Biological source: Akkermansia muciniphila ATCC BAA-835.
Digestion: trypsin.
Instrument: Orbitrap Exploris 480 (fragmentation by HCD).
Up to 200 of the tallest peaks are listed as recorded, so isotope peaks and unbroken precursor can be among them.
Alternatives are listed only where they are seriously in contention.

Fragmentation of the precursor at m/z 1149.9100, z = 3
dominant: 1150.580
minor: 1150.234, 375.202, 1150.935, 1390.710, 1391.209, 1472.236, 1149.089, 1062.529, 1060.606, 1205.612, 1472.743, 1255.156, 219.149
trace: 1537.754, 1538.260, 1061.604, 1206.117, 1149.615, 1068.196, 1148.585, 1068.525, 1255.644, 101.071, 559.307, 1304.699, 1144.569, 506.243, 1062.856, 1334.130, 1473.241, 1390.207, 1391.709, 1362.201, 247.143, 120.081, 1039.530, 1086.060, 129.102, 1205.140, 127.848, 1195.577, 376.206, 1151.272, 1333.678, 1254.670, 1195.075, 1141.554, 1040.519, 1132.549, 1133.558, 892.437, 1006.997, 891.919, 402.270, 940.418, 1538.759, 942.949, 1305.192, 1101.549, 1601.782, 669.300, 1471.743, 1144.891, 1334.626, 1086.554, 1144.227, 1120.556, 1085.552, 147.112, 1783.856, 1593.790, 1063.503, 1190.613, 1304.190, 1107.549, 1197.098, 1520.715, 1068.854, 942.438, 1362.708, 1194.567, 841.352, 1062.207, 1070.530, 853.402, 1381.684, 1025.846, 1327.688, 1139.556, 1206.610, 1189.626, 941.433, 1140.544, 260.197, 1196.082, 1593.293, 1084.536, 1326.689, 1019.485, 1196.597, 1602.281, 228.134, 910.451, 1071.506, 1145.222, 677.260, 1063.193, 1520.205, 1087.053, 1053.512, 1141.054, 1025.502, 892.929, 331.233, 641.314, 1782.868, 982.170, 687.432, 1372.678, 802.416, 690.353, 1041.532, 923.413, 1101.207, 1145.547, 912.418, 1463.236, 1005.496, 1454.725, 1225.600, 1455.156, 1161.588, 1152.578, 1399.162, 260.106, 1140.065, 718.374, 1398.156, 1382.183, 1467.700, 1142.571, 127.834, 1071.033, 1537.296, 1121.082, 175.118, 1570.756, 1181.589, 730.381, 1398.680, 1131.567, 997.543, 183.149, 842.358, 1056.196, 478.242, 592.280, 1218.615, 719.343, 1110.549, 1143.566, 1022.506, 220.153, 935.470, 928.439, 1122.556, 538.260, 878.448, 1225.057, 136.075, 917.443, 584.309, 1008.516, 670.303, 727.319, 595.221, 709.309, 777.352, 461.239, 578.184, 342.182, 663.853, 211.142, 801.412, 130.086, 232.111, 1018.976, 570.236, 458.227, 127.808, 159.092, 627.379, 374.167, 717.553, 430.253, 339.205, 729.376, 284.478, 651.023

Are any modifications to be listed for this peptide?
Negative.

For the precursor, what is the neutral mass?
The value is 3446.708 Da, the product of (m/z − 1.00728) and 3.

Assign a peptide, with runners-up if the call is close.
#1 FVQMYGDVVLGVQKTPDEDHEPFETAIAAIK, 99%

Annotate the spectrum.
147.112 [y1], 260.197 [y2], 331.233 [y3], 402.270 [y4], 687.432 [y7], 1060.606 [y10], 1189.626 [y11], 1326.689 [y12], 663.853 [y12(2+)], 1570.756 [y14], 1782.868 [y16], 891.919 [y16(2+)], 942.438 [y17(2+)], 1070.530 [y19(2+)], 1205.140 [y22(2+)], 1254.670 [y23(2+)], 1304.190 [y24(2+)], 1390.207 [y26(2+)], 1471.743 [y27(2+)], 247.143 [b2], 375.202 [b3], 506.243 [b4], 669.300 [b5], 841.352 [b7], 940.418 [b8], 1152.578 [b10], 1194.567 [b21(2+)], 129.102 [y1-H2O], 130.086 [y1-NH3], 1139.556 [y21-H2O(2+)], 1381.684 [y26-NH3(2+)], 1463.236 [y27-NH3(2+)], 709.309 [b6-NH3], 923.413 [b8-NH3], 219.149 [a2], 641.314 [a5], 1144.227 [precursor-NH3(3+)], 101.071 [imm Q], 120.081 [imm F], 136.075 [imm Y], 220.153 [a2 isotope], 376.206 [b3 isotope], 670.303 [b5 isotope], 842.358 [b7 isotope], 1061.604 [y10 isotope], 1071.033 [y19(2+) isotope], 1140.065 [y21-H2O(2+) isotope], 1144.569 [precursor-NH3(3+) isotope], 1195.075 [b21(2+) isotope], 1195.577 [b21(2+) 2nd isotope], 1196.082 [b21(2+) 3rd isotope], 1304.699 [y24(2+) isotope], 1305.192 [y24(2+) 2nd isotope], 1327.688 [y12 isotope], 1382.183 [y26-NH3(2+) isotope]

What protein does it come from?
Pyruvate, phosphate dikinase (Amuc_1974, B2UNS1), residues 152 to 182.

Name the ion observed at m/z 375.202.
The ion b3 accounts for m/z 375.202: the first 3 residues (FVQ), charge 1+.